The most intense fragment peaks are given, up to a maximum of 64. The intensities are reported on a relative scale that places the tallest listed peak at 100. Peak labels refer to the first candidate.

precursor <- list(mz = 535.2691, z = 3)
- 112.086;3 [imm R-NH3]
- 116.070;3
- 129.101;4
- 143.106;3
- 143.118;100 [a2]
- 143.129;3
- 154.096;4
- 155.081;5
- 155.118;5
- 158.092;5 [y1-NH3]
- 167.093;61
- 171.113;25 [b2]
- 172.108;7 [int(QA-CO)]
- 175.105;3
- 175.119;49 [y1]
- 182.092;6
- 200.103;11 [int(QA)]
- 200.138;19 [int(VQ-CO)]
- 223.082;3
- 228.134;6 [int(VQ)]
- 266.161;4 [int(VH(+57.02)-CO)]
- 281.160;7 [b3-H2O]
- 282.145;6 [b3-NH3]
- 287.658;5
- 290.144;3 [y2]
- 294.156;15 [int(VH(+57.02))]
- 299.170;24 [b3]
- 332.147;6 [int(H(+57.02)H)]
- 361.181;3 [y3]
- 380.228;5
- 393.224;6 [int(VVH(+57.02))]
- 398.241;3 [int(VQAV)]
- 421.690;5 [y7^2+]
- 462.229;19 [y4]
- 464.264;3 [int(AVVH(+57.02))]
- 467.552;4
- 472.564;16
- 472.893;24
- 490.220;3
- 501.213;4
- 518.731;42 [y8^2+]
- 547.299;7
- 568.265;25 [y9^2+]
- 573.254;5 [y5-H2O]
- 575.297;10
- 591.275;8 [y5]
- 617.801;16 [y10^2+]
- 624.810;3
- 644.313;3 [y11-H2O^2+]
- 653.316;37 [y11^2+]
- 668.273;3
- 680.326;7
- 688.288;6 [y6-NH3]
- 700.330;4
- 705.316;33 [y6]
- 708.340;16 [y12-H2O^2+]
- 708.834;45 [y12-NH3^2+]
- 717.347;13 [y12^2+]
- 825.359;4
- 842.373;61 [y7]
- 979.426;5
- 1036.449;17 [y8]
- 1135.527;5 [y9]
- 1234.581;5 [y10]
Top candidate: AVQAVVH(+57.02)HNETADR (confidence 0.75)
Observed mass: 1602.785 Da

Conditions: The sample was sourced from Escherichia coli. Protein cleavage by trypsin. These are HCD spectra acquired on Q Exactive.